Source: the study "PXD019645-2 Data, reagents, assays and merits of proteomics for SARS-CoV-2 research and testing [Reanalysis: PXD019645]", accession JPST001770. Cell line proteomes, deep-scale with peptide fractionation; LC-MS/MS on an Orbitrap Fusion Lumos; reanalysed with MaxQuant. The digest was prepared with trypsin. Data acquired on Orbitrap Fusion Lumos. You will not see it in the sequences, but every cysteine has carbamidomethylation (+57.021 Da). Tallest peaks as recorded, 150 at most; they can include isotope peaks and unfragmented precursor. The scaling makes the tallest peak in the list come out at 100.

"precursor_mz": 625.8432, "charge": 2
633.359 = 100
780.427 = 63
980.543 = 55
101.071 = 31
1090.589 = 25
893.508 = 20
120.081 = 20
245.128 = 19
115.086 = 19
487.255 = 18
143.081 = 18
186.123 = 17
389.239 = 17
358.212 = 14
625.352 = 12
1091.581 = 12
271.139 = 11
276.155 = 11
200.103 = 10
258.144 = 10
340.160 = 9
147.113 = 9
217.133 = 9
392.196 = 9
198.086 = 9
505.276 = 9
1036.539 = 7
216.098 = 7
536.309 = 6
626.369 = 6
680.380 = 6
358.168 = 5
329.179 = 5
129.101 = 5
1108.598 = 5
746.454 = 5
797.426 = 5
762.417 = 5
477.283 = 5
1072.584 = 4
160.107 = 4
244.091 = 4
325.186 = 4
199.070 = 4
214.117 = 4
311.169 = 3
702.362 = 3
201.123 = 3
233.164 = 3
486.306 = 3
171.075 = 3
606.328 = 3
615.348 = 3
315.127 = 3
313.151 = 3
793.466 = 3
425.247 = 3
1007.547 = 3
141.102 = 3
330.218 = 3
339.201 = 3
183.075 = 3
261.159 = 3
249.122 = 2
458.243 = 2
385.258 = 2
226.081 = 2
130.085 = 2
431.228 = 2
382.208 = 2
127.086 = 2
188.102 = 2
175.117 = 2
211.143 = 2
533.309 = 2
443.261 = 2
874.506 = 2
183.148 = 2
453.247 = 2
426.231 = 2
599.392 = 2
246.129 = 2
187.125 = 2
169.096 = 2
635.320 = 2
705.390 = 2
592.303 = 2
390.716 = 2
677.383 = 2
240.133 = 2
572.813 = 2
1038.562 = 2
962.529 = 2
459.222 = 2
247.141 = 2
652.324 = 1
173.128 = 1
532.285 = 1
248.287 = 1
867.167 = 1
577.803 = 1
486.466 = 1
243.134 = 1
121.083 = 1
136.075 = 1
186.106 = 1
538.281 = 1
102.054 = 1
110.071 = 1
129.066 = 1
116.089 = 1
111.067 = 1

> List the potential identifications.
1. AAQSLFPFIEK - confident

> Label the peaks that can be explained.
633.359 (y5+), 780.427 (y6+), 980.543 (y8+), 101.071 (immonium Q), 1090.589 (y9-H2O+), 893.508 (y7+), 120.081 (immonium F), 245.128 (int(FP)), 115.086 (a2+), 487.255 (int(PFIE)), 143.081 (b2+), 389.239 (y3+), 358.212 (int(LFP)), 271.139 (b3+), 276.155 (y2+), 200.103 (int(AQ)), 258.144 (y2-H2O+), 340.160 (b4-H2O+), 147.113 (y1+), 217.133 (int(FP-CO)), 392.196 (int(FPF)), 198.086 (int(QS-H2O)), 505.276 (int(LFPF)), 216.098 (int(QS)), 536.309 (y4+), 358.168 (b4+), 329.179 (int(QSL)), 129.101 (y1-H2O+), 1108.598 (y9+), 762.417 (y6-H2O+), 311.169 (int(QSL-H2O)), 201.123 (int(SL)), 233.164 (int(LF-CO)), 615.348 (y5-H2O+), 261.159 (int(LF)), 130.085 (y1-NH3+), 382.208 (y6-NH3++), 188.102 (int(QS-CO)), 453.247 (b5-H2O+), 246.129 (int(FP) isotope), 390.716 (y6++), 962.529 (y8-H2O+), 173.128 (int(SL-CO)), 243.134 (int(IE)), 121.083 (immonium F isotope), 102.054 (immonium E), 116.089 (a2+ isotope)

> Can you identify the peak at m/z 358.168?
The m/z 358.168 peak is b4+, meaning the first 4 residues (AAQS), charge 1+.

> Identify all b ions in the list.
b2, b3 and b4.

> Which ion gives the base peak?
m/z 633.359 = y5+; the last 5 residues (PFIEK), charge 1+.